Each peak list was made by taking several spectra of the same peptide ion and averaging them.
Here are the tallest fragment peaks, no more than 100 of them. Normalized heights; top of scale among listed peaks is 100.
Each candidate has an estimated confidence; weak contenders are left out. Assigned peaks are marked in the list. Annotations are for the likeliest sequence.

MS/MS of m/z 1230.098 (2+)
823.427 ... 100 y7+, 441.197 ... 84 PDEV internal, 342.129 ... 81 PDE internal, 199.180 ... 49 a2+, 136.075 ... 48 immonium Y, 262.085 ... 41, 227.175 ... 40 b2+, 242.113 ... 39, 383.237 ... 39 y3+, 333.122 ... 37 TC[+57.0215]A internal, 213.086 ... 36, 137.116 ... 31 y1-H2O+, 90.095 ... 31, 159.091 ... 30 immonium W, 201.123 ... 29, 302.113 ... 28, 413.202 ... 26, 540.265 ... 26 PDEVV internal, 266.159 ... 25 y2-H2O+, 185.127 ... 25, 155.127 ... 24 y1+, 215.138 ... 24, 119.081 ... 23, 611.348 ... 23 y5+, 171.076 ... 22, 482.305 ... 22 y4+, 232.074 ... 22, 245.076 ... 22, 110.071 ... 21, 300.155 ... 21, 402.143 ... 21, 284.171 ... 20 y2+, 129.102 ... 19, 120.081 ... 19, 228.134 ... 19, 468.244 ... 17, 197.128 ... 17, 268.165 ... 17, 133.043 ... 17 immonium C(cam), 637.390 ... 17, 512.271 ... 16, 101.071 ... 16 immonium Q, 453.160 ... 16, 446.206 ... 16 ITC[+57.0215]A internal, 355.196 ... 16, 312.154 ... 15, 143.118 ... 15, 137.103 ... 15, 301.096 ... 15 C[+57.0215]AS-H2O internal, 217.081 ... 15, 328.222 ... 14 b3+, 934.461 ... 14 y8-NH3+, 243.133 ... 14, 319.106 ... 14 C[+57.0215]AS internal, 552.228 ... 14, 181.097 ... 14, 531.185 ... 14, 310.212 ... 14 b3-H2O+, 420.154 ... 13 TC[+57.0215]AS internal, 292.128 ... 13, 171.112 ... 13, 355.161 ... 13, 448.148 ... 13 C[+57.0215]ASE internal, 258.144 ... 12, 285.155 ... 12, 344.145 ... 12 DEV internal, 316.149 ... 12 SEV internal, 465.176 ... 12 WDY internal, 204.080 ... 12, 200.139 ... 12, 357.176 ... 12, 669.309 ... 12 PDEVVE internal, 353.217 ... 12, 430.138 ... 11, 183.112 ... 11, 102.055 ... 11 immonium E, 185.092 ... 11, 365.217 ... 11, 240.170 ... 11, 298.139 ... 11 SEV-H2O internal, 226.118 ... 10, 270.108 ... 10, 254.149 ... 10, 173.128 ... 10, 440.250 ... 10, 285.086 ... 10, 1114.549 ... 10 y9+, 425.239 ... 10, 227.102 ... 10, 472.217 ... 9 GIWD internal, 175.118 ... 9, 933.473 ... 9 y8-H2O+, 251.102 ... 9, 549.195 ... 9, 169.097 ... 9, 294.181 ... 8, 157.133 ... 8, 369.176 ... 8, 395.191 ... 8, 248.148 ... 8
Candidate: LITC[+57.0215]ASEVGIWDYQPDEVVEK[+8.0142]
Reliability: fairly confident, 90%
Calculated mass: 2458.1817 Da
Explained intensity: 47%
Cleavages seen: 9 of 20
Protein: Glutamate synthase [NADPH] large chain (gltB, P09831)
Order not fixed by the main ion series: C4-D12, Y13-Q14, P15-D16

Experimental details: Taxonomy: Escherichia coli. The experiment used HCD for fragmentation.